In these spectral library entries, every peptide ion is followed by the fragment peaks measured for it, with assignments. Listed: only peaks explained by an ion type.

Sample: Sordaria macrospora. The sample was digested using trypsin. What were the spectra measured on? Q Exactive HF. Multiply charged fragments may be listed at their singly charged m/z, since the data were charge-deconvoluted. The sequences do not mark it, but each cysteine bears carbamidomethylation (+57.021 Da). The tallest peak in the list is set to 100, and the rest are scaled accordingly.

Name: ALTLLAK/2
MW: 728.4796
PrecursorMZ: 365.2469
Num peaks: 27
74.061 2 imm(T)
84.082 14 imm(K-NH3)
86.097 88 imm(L/I)
101.108 3 imm(K)
129.103 22 y_1-H2O
130.087 11 y_1-NH3
147.113 22 y_1
157.134 100 a_2
185.129 24 b_2
187.145 17 int. LT-CO
197.128 4 int. LT-H2O
199.181 3 int. LL-CO
200.139 7 y_2-H2O
201.123 3 y_2-NH3
215.140 27 int. LT
218.150 31 y_2
227.176 3 int. LL
268.166 3 b_3-H2O
286.177 4 b_3
310.214 5 int. LTL-H2O
328.223 17 int. LTL
331.235 26 y_3
399.260 5 b_4
444.318 11 y_4
545.368 53 y_5
640.440 10 y_6-H2O
658.456 2 y_6
Certainty: 99%

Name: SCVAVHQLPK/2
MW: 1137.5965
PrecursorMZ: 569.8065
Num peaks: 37
84.045 2 imm(Q-NH3)
84.081 10 imm(K-NH3)
86.097 7 imm(L/I)
110.072 9 imm(H)
129.102 18 y_1-H2O
130.087 5 y_1-NH3
147.113 15 y_1
171.113 3 int. VA
220.075 18 a_2
226.154 15 y_2-H2O
237.135 4 int. VH
244.166 61 y_2
248.070 100 b_2
266.125 18 int. HQ
308.172 5 int. AVH
331.143 5 int. CVA
347.139 25 b_3
357.251 12 y_3
365.195 8 int. VHQ
379.208 18 int. HQL
396.738 5 y_7++
400.166 2 b_4-H2O
418.175 21 b_4
436.230 23 int. AVHQ
468.284 7 y_4-NH3
478.278 11 int. VHQL
485.313 10 y_4
526.288 5 y_9++
622.367 33 y_5
626.304 2 a_6
654.302 5 b_6
721.435 23 y_6
782.361 19 b_7
792.472 46 y_7
891.545 39 y_8
895.443 15 b_8
1138.605 26 prec
Certainty: 99%

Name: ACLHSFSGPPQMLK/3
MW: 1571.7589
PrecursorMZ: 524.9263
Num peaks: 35
110.072 29 imm(H)
120.081 24 imm(F)
127.087 8 int. GP-CO
129.103 18 y_1-H2O
130.087 14 y_1-NH3
133.043 5 imm(C(cam))
147.113 21 y_1
155.082 6 int. GP
204.080 6 a_2
223.156 12 int. LH-CO
225.099 7 int. HS
226.120 24 int. PQ
232.075 9 b_2
251.151 27 int. LH
260.197 9 y_2
323.173 6 int. PPQ
338.182 5 int. LHS
357.158 27 int. PQM
391.238 17 y_3
411.181 5 int. CLH
470.245 12 int. PQML
482.218 12 b_4
502.274 8 y_4-NH3
551.235 5 b_5-H2O
567.296 6 int. PPQML
569.251 14 b_5
616.352 100 y_5
698.307 7 b_6-H2O
713.402 35 y_6
770.425 16 y_7
842.362 22 b_8-H2O
857.458 14 y_8
860.373 31 b_8
1004.519 5 y_9
1091.555 11 y_10
Certainty: 99%

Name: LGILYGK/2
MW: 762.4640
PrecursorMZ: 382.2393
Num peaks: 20
84.081 18 imm(K-NH3)
86.097 100 imm(L/I)
129.103 15 y_1-H2O
130.087 7 y_1-NH3
136.076 16 imm(Y)
143.118 5 a_2
147.113 11 y_1
171.113 7 b_2
186.124 5 y_2-H2O
187.108 2 y_2-NH3
199.181 3 int. IL-CO
204.135 19 y_2
227.176 2 int. IL
249.160 3 int. LY-CO
277.154 1 int. LY
284.197 10 b_3
367.199 23 y_3
480.283 13 y_4
593.369 3 y_5
650.391 15 y_6
Certainty: 99%